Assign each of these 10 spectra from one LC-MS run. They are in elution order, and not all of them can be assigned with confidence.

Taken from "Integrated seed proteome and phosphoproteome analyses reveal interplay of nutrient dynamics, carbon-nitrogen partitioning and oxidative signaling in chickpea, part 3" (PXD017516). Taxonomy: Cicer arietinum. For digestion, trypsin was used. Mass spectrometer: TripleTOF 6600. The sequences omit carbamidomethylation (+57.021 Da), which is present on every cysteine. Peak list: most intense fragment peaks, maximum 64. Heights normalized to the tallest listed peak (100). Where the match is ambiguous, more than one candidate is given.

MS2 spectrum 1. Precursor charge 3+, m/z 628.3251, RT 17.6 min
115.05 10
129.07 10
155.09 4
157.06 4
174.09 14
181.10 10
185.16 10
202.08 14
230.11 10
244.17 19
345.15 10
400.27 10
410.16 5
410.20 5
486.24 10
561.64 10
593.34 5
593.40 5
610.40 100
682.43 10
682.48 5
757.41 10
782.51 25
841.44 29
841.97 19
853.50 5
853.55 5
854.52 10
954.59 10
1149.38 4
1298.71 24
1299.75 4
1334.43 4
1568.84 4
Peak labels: 174.09 [a2], 202.08 [b2], 230.11 [int(QT)], 244.17 [y2], 400.27 [y3], 610.40 [y5], 757.41 [y14^2], 841.44 [y16^2], 954.59 [y9], 1298.71 [y12]
First choice: NSPASQTNETATAPIRPK
Confidence: 90%

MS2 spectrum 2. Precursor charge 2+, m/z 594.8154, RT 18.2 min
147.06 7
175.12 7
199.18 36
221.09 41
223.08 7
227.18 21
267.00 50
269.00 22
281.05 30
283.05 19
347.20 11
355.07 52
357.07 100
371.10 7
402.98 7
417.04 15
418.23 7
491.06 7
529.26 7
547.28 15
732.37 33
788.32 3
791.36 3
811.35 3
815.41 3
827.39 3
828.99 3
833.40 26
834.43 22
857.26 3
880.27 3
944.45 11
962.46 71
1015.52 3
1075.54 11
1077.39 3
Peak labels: 175.12 [y1], 199.18 [a2], 227.18 [b2], 347.20 [y3], 418.23 [y4], 529.26 [y10-18^2], 547.28 [y5], 732.37 [y7], 815.41 [y8-18], 833.40 [y8], 944.45 [y9-18], 962.46 [y9], 1075.54 [y10]
First choice: LLETGQEATAR
Confidence: 99%

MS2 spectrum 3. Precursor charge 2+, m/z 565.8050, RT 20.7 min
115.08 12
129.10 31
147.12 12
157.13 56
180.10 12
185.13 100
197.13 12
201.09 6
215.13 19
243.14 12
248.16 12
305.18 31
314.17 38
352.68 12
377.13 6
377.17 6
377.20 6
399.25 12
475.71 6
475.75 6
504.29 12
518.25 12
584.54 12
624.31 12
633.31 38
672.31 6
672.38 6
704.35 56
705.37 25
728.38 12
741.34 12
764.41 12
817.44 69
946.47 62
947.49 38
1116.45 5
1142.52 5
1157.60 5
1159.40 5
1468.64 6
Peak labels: 129.10 [y1-18], 147.12 [y1], 157.13 [a2], 185.13 [b2], 201.09 [int(AE)], 248.16 [y2], 305.18 [y3], 314.17 [b3], 352.68 [y7^2], 633.31 [y6], 704.35 [y7], 817.44 [y8], 946.47 [y9]
First choice: AIELAEQAGTK
Confidence: 99%

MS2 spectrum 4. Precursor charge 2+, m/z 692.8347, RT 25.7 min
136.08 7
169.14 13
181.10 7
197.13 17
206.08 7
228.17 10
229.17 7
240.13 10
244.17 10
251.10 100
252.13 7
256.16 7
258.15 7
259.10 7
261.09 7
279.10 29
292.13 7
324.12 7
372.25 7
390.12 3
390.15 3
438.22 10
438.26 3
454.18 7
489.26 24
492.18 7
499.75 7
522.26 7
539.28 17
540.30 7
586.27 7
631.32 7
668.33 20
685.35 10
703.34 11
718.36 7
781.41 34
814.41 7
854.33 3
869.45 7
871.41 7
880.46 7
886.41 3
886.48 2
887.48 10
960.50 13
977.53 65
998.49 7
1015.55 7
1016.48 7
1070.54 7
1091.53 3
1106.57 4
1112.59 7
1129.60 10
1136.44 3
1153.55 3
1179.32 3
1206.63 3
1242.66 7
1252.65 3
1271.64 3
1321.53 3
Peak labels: 136.08 [imm. Y], 251.10 [a2], 258.15 [y2-17], 261.09 [b2-18], 279.10 [b2], 390.12 [b3-18], 489.26 [y8^2], 522.26 [y4-17], 539.28 [y4], 668.33 [y5], 781.41 [y6], 880.46 [y7], 960.50 [y8-17], 977.53 [y8], 1106.57 [y9]
First choice: DYEPVIETYQK
Confidence: 99%

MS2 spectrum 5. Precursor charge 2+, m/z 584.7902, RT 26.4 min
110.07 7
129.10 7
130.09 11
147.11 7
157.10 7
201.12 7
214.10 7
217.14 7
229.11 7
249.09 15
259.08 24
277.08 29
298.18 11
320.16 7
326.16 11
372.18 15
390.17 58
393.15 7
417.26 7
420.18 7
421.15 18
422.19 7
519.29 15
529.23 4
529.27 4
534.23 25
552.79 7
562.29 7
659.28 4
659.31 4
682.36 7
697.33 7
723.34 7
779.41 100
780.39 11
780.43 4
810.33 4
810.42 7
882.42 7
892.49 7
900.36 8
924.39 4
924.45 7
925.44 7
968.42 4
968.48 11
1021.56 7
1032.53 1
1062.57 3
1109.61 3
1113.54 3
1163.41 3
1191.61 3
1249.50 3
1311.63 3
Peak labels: 129.10 [y1-18], 130.09 [y1-17], 249.09 [a2], 259.08 [b2-18], 277.08 [b2], 390.17 [b3], 519.29 [y4], 534.23 [int(IPYC)], 552.79 [prec-64^2], 682.36 [y5], 779.41 [y6], 810.33 [b6], 892.49 [y7], 1021.56 [y8]
First choice: M(+15.99)EIPYCIVK
Confidence: 99%

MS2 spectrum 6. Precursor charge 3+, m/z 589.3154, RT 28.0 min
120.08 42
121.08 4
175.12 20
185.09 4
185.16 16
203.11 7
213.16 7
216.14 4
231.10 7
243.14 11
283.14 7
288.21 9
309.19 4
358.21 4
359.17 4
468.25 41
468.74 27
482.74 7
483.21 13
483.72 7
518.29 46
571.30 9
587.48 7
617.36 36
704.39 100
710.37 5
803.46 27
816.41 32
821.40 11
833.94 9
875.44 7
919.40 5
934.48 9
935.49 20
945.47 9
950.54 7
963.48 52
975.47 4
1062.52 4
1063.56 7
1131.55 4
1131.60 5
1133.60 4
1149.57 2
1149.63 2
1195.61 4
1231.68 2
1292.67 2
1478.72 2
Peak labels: 120.08 [imm. F], 175.12 [y1], 185.16 [a2], 213.16 [b2], 231.10 [int(TE)], 243.14 [int(EL)], 309.19 [y5^2], 518.29 [y4], 571.30 [b5], 617.36 [y5], 704.39 [y6], 803.46 [y7], 816.41 [b8], 833.94 [y15^2], 935.49 [a9], 945.47 [b9-18], 950.54 [y8], 963.48 [b9], 1131.55 [b11-18], 1149.57 [b11], 1195.61 [y11], 1292.67 [y12-18], 1478.72 [b14]
First choice: VLDKDSTGFVSVTELR
Confidence: 99%

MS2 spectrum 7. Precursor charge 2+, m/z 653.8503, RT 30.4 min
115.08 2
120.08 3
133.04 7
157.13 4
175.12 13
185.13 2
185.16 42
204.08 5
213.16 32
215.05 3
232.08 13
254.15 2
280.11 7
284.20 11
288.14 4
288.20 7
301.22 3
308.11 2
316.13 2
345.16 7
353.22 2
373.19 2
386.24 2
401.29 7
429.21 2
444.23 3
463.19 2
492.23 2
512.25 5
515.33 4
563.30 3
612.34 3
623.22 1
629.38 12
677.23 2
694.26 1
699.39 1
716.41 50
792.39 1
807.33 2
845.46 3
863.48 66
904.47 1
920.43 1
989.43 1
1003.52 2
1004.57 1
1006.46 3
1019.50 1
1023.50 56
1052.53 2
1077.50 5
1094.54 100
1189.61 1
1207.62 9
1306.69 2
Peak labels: 120.08 [imm. F], 133.04 [imm. C(cam)], 157.13 [int(LA-28)], 175.12 [y1], 185.13 [int(LA)], 185.16 [a2], 204.08 [int(AC-28)], 213.16 [b2], 232.08 [int(AC)], 280.11 [int(CF-28)], 284.20 [b3], 288.20 [y2], 308.11 [int(CF)], 316.13 [int(SNN)], 345.16 [int(LAC)], 401.29 [y3], 429.21 [int(SNNL)], 444.23 [b4], 492.23 [int(LACF)], 512.25 [y8^2], 515.33 [y4], 612.34 [y5-17], 629.38 [y5], 699.39 [y6-17], 716.41 [y6], 845.46 [y7-18], 863.48 [y7], 1019.50 [b9], 1023.50 [y8], 1094.54 [y9], 1189.61 [y10-18], 1207.62 [y10], 1306.69 [prec]
First choice: VLACFSNNLLR
Confidence: 99%

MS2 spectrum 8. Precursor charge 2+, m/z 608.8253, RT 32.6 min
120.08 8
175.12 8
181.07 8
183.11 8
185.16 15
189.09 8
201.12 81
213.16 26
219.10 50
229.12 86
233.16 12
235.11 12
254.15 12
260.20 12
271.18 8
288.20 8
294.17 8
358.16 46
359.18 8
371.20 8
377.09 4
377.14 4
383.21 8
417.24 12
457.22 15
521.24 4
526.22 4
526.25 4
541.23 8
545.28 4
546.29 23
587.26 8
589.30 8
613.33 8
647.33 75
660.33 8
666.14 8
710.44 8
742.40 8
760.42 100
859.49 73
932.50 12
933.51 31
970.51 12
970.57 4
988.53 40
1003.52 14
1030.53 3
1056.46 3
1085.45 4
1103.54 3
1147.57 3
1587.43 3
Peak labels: 175.12 [y1], 201.12 [a2], 213.16 [int(VI)], 229.12 [b2], 271.18 [y2-17], 288.20 [y2], 358.16 [b3], 417.24 [y3], 457.22 [b4], 546.29 [y4], 647.33 [y5], 742.40 [y6-18], 760.42 [y6], 859.49 [y7], 970.51 [y8-18], 988.53 [y8]
First choice: DLEVITEELR
Confidence: 99%

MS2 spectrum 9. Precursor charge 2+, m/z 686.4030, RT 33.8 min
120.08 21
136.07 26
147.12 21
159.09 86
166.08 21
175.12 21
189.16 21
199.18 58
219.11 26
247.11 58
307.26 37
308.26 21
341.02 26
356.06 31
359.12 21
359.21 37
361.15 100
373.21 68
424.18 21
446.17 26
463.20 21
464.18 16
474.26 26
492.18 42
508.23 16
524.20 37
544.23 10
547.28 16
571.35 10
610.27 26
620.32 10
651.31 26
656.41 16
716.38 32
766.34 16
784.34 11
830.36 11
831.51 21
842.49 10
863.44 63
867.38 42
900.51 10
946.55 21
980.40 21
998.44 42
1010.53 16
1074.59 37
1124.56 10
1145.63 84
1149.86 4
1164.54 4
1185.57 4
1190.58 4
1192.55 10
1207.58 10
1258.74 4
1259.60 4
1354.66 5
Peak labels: 120.08 [imm. F], 175.12 [y1], 199.18 [a2], 359.21 [y3], 571.35 [y5], 831.51 [y7], 900.51 [b9], 946.55 [y8], 1074.59 [y10], 1145.63 [y11], 1258.74 [y12]
First choice: IIAGADFIVIPSR
Confidence: 99%

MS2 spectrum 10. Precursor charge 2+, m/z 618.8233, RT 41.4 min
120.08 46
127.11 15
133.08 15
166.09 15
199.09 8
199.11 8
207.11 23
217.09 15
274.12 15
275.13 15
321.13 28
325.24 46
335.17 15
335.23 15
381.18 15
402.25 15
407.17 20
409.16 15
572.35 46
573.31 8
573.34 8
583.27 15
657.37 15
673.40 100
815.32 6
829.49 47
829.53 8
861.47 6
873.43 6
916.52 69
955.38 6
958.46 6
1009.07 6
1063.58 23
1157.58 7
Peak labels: 120.08 [imm. F], 321.13 [b2], 402.25 [y3], 572.35 [y5], 673.40 [y6], 829.49 [y8], 916.52 [y9], 1063.58 [y10]
First choice: (+42.01)-MFSGVTGLLNR
Confidence: 65%
Also possible: (+42.01)-MFSGVTGIINR (35%)